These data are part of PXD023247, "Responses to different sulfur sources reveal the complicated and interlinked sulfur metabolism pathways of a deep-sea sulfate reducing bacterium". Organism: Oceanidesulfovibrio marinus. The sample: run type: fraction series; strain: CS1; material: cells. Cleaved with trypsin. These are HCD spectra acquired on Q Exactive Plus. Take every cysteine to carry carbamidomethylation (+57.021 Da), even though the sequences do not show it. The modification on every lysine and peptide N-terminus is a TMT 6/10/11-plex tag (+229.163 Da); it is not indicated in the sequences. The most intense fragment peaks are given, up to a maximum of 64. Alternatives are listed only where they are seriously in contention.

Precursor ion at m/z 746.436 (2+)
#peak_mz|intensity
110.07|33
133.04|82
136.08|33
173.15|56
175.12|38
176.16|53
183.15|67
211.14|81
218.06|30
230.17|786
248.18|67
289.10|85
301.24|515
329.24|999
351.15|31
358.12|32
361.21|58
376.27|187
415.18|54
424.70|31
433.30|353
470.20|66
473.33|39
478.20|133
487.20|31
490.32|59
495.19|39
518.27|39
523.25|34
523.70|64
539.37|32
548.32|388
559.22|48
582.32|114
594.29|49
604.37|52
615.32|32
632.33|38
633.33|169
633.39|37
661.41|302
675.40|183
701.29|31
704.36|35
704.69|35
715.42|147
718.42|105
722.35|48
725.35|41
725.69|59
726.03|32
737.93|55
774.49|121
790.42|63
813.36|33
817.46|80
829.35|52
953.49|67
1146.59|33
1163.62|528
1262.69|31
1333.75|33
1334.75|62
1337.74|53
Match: VPLYDANNK
P(correct): 0.99
Mods: only the fixed ones | Theoretical neutral mass: 1490.8499 Da | Intensity explained: 53% | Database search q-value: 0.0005 | Observed mass: 1490.857 Da | Order not shown by the fragments: P2-L3
Assignments:
* 136.08 = Imm-Y
* 183.15 = int. PL-CO
* 211.14 = int. PL
* 230.17 = cleaved tag
* 301.24 = a1
* 329.24 = b1
* 376.27 = y1
* 490.32 = y2
* 539.37 = b3
* 582.32 = y8++
* 604.37 = y3
* 675.40 = y4
* 790.42 = y5
* 817.46 = b5
* 953.49 = y6
* 1146.59 = y8-NH3
* 1163.62 = y8